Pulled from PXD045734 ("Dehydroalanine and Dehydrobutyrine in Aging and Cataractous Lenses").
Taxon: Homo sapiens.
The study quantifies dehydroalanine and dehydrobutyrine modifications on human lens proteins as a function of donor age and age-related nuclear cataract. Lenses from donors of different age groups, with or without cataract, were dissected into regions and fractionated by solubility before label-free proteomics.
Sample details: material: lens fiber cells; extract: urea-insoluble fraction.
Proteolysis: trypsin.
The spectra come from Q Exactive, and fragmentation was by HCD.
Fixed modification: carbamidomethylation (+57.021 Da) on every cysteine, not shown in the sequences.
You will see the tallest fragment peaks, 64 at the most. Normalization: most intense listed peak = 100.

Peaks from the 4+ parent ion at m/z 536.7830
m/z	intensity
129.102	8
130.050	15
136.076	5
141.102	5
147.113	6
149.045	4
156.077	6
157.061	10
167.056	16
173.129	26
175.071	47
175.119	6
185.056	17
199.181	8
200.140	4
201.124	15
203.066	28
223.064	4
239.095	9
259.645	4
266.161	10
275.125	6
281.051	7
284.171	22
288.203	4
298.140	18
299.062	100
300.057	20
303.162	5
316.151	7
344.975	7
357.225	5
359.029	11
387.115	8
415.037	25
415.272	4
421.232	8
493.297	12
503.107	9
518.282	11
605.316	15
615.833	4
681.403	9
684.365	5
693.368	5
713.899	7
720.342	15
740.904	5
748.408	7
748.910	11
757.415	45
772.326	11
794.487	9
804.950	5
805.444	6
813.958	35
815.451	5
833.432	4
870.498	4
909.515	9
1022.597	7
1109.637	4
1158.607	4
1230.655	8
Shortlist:
1. DSDSLLSLRPLNIDSPHHK, 99%
Modified residues: none; Chemical formula: C92H150N28O31; Theoretical neutral mass: 2143.1022 Da; Share of listed intensity explained: 46%; Protein match: Beta-crystallin B3 (CRYBB3, P26998); Position in protein: 97-115; Precursor neutral mass: 2143.103 Da
Ions assigned:
175.07,a2
757.42,y13²⁺
813.96,y14²⁺
203.07,b2
284.17,y2
298.14,internal DSL-H2O
185.06,b2-H2O
720.34,y6
605.32,y5
748.91,y13-H2O²⁺ iso1
518.28,y4
266.16,y2-H2O
421.23,y3
129.10,y1-H2O
387.12,b4-H2O
748.41,y13-H2O²⁺
316.15,internal DSL
713.90,y12²⁺
805.44,y14-NH3²⁺
147.11,y1
804.95,y14-H2O²⁺
357.23,internal SLR
303.16,y5²⁺
259.65,y4²⁺
870.50,y15²⁺
833.43,y7